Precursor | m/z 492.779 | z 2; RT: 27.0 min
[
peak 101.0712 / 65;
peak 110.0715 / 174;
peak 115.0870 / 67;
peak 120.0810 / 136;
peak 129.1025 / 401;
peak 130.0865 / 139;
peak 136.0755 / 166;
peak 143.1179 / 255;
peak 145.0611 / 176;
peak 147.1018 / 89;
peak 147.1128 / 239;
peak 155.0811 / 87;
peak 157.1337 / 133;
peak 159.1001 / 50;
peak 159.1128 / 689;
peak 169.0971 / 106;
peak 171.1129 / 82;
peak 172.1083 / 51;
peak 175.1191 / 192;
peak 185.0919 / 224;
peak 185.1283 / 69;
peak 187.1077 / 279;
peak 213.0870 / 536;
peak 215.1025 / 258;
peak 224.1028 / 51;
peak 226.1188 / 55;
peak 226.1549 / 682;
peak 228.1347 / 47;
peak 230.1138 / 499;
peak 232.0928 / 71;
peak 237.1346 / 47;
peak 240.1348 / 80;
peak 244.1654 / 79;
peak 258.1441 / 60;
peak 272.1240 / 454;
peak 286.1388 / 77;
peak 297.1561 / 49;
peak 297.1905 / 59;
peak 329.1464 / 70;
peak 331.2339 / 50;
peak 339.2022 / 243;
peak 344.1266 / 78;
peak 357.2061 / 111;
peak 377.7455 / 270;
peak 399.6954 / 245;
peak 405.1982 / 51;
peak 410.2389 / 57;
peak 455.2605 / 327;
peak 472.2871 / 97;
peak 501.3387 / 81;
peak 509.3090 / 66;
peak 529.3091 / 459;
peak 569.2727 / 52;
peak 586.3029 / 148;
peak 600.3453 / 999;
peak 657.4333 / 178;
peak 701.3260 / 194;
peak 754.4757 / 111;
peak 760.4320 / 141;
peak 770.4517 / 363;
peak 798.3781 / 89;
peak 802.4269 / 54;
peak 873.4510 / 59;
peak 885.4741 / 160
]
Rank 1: VDGIAGPVTR
How sure: confident
Also possible: none
Mods: none; Chemical formula: C42H73N13O14; Matched intensity: 34%; Bond coverage: 7 of 9; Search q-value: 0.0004; Organism: Chlamydomonas reinhardtii; Precursor neutral mass: 983.543 Da; Stretches of unproven order: P7-T9
Fragment annotation:
175.1191 y1
472.2871 y4
529.3091 y5
600.3453 y6
770.4517 y8
885.4741 y9
215.1025 b2
272.1240 b3
455.2605 y4-NH3
187.1077 a2
226.1188 AGP internal
286.1388 DGI internal
339.2022 IAGP internal

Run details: Sample organism: Chlamydomonas reinhardtii. Conditions of this sample: strain: 21gr (CC-1690, mt+); genotype: wild type; material: cilia. The digestion used trypsin. Which instrument and fragmentation? Q Exactive HF and HCD.